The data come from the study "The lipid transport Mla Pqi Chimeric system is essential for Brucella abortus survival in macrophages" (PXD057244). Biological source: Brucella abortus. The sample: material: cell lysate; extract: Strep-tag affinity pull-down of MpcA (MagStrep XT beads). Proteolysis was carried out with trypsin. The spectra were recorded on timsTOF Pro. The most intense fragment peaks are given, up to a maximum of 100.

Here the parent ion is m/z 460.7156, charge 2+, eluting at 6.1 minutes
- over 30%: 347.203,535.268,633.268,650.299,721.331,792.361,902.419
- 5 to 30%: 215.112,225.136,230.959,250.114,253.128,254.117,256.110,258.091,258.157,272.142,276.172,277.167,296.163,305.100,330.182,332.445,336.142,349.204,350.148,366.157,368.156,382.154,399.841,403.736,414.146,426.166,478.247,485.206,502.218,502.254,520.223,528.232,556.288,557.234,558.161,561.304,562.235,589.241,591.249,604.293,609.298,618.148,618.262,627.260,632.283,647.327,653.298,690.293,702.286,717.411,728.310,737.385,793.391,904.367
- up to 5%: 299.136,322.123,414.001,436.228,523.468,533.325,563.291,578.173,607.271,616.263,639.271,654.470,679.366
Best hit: QAAN[Deamidated]GMATR
How sure: 0.99
Modifications: deamidation on N4 | Elemental formula: C35H61N13O14S | Theoretical neutral mass: 919.4182 Da | Backbone bonds with an ion: 7 of 8 | Protein match: Hypothetical polysaccharide accessory transport protein (BruAb2_0100, Q579Y3) | Organism: Brucella abortus | Precursor neutral mass: 919.417 Da
Fragment matches: 253.128 = b3-H2O | 254.117 = b3-NH3 | 258.157 = y2-H2O | 276.172 = y2 | 330.182 = y3-NH3 | 347.203 = y3 | 368.156 = b4-H2O | 426.166 = b5-NH3 | 478.247 = y4 | 535.268 = y5 | 627.260 = b7-H2O | 632.283 = y6-H2O | 633.268 = y6-NH3 | 650.299 = y6 | 721.331 = y7 | 728.310 = b8-H2O | 792.361 = y8